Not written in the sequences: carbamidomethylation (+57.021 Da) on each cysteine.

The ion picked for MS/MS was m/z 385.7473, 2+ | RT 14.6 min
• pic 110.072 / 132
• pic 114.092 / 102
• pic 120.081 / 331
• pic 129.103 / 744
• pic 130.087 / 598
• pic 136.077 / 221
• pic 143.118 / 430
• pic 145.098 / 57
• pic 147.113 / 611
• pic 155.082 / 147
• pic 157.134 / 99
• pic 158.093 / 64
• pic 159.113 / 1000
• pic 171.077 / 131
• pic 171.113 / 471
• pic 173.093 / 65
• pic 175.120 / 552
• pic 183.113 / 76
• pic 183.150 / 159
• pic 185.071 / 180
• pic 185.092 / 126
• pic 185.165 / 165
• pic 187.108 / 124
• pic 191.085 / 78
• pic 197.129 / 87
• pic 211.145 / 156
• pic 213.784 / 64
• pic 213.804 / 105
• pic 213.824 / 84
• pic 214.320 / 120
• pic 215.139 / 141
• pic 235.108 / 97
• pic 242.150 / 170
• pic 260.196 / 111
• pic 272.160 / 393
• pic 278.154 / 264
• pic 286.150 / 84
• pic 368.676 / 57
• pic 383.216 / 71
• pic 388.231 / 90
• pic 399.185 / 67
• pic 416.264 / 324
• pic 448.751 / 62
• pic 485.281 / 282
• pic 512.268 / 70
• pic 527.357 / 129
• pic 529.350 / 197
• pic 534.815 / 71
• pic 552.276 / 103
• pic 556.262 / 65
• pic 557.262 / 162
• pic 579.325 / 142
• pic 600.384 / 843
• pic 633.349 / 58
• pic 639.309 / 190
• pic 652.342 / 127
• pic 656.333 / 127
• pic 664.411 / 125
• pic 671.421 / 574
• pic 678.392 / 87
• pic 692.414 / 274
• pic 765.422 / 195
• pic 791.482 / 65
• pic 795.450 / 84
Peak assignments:
mz,ion
175.120,y1
416.264,y3
529.350,y4
600.384,y5
671.421,y6
171.113,b2
242.150,b3
158.093,y1-NH3
286.150,y2-NH3
143.118,a2
Rank 1: VAAILQR
Est. probability: 95%
Mods: none
Precursor error: -1.3 ppm
Matched intensity: 28%
Bond coverage: 5 of 6
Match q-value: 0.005
Organism: Danio rerio
Order not fixed by the main ion series: L5-Q6

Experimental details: The sample comes from Danio rerio. Experimental condition: material: gastrointestinal tract. Digestion enzyme: trypsin. Recorded with HCD fragmentation (instrument: Q Exactive HF).